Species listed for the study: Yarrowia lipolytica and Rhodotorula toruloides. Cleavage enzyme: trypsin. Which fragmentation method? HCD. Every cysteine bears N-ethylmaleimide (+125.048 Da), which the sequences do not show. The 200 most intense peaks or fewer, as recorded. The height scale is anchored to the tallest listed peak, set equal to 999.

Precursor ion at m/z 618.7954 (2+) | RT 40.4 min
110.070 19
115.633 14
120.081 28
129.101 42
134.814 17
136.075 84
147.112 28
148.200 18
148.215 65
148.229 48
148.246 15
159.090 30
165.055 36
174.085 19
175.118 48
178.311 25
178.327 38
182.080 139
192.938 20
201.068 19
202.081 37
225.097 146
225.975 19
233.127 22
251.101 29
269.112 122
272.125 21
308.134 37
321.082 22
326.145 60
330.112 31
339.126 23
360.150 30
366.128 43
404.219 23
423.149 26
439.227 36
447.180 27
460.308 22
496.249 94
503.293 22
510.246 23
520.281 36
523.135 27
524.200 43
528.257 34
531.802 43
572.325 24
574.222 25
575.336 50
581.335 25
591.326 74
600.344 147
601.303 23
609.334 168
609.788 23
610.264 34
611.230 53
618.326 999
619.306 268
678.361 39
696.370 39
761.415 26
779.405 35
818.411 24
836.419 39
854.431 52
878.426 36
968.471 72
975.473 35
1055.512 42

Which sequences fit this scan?
SHTLGISTGNSY, 99%

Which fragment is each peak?
| m/z | ion |
|---|---|
| 110.070 | immonium H |
| 136.075 | immonium Y |
| 174.085 | int(NS-CO) |
| 182.080 | y1 |
| 202.081 | int(NS) |
| 225.097 | b2 |
| 251.101 | y2-H2O |
| 269.112 | y2 |
| 308.134 | b3-H2O |
| 326.145 | b3 |
| 360.150 | int(STGN) |
| 366.128 | y3-NH3 |
| 423.149 | y4-NH3 |
| 439.227 | b4 |
| 496.249 | b5 |
| 524.200 | y5-NH3 |
| 528.257 | b11^2 |
| 581.335 | a6 |
| 591.326 | b6-H2O |
| 609.334 | b6 |
| 609.788 | p-H2O^2 |
| 611.230 | y6-NH3 |
| 678.361 | b7-H2O |
| 696.370 | b7 |
| 779.405 | b8-H2O |
| 836.419 | b9-H2O |
| 854.431 | b9 |
| 968.471 | b10 |
| 1055.512 | b11 |

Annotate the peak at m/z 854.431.
The signal at m/z 854.431 corresponds to b9, namely the first 9 residues (SHTLGISTG), charge 1+.